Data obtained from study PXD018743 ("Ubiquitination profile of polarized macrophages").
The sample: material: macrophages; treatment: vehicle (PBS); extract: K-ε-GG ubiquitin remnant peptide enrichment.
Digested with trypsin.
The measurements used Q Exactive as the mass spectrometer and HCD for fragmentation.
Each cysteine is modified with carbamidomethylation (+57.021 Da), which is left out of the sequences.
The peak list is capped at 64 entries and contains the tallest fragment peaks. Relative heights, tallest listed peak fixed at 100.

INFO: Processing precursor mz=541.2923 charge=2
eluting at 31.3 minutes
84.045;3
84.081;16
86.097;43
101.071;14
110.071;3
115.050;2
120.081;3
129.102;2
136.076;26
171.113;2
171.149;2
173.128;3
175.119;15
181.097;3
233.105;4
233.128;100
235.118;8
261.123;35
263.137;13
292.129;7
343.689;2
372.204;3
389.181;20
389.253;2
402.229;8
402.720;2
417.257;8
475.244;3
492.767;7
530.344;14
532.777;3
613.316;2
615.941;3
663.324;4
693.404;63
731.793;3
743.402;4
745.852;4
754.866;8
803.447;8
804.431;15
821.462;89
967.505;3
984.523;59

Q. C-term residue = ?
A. R = arginine.

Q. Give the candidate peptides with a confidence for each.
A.
1) PYQYLK[+114.0429]R (prob. 99%)

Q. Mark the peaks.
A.
- imm. Q-NH3, 84.05
- imm. L/I, 86.10
- imm. Q, 101.07
- imm. Y, 136.08
- y1, 175.12
- a2, 233.13
- b2, 261.12
- internal-YQ, 292.13
- b3, 389.18
- y5-NH3++, 402.72
- y2, 417.26
- y6++, 492.77
- y3, 530.34
- prec-NH3++, 532.78
- y4, 693.40
- y5-NH3, 804.43
- y5, 821.46
- y6-NH3, 967.51
- y6, 984.52

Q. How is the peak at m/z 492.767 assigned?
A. The peak at m/z 492.767 is assigned to y6++, which represents the last 6 residues (YQYLKR), charge 2+.